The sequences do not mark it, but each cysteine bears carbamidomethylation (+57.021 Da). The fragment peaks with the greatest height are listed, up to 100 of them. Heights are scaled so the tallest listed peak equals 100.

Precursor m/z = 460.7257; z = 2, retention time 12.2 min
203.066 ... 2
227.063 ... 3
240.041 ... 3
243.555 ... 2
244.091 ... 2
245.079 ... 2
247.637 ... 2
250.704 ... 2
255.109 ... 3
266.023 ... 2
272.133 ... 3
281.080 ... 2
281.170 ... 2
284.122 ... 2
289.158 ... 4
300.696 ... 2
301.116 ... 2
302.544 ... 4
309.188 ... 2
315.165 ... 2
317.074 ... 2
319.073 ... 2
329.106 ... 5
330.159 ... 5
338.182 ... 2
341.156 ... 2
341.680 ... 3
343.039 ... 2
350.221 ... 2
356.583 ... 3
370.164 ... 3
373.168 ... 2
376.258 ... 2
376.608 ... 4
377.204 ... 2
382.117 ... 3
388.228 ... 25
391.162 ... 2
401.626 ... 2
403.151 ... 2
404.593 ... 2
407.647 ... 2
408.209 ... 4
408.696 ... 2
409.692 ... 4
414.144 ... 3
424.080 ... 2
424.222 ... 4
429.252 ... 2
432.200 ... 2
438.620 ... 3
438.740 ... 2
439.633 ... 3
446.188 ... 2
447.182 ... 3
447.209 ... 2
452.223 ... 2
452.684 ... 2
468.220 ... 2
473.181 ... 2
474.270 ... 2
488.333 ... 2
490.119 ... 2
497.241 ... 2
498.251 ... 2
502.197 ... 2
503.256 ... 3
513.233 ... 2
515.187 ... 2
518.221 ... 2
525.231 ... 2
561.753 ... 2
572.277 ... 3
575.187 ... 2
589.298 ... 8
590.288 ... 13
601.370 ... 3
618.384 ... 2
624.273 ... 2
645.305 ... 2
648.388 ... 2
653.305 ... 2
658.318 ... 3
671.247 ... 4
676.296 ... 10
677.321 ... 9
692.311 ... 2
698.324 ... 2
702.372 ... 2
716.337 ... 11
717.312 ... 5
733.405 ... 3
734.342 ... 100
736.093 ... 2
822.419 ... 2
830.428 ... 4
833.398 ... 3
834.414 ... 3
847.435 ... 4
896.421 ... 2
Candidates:
- SVGSSDVNR | very high
Mods: none
Molecular formula: C35H61N13O16
Theoretical neutral mass: 919.4359 Da
Precursor error: +1.0 ppm
Explained intensity: 48%
Bond coverage: 7 of 8
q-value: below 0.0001
Protein's organism: Caulobacter vibrioides
Measured neutral mass: 919.437 Da
Fragment matches: 734.342 = y7 | 388.228 = y3 | 590.288 = y5 | 716.337 = y7-H2O | 677.321 = y6 | 330.159 = y6-H2O(2+) | 717.312 = y7-NH3 | 408.209 = y8-H2O(2+) | 289.158 = y2 | 503.256 = y4 | 833.398 = y8 | 272.133 = y2-NH3 | 572.277 = y5-H2O | 203.066 = int(SD) | 408.696 = y8-NH3(2+)

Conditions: The biological source of the sample is Caulobacter vibrioides NA1000. The sample: strain: NA1000; material: whole cells. Digestion of the proteins employed trypsin. Spectra were acquired on timsTOF Pro.